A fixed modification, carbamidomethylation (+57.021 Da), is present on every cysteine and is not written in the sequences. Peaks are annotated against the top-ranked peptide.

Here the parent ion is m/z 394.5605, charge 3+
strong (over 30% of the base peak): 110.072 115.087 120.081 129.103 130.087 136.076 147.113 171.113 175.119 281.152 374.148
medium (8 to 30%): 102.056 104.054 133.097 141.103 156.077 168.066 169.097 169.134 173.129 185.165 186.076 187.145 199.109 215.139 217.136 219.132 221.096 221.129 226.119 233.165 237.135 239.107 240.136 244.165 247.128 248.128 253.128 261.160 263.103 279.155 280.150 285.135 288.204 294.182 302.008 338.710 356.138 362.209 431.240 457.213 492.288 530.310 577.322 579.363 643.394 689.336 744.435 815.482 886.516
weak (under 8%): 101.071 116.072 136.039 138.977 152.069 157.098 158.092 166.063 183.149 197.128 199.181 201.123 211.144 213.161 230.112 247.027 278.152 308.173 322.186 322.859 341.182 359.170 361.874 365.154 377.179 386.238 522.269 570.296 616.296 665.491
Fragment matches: 110.072 is imm H, 120.081 is imm F, 129.103 is y1-H2O+, 130.087 is y1-NH3+, 147.113 is y1+, 171.113 is a2+, 199.109 is b2+, 240.136 is internal PAA, 278.152 is b3-H2O+, 294.182 is y2+, 341.182 is internal TPAA, 362.209 is y10+++, 431.240 is y3+, 492.288 is y9++, 530.310 is y4+, 643.394 is y5+, 744.435 is y6+, 815.482 is y7+, 886.516 is y8+
Peptide call: PTPAATIVHFK
Confidence: 99%
Modifications: none
Elemental formula: C56H88N14O14
Mass error: -0.7 ppm
Protein match: Tensin-1 (TNS1, Q9HBL0)
Taxon: Homo sapiens
Precursor neutral mass: 1180.660 Da
Cleavage: one end was not made by the enzyme
Residues the ladder does not order: none

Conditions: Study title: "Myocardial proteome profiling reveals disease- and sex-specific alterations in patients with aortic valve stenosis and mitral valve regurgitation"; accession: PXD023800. Sample: Homo sapiens. Cleaved with trypsin. Fragmentation used: HCD.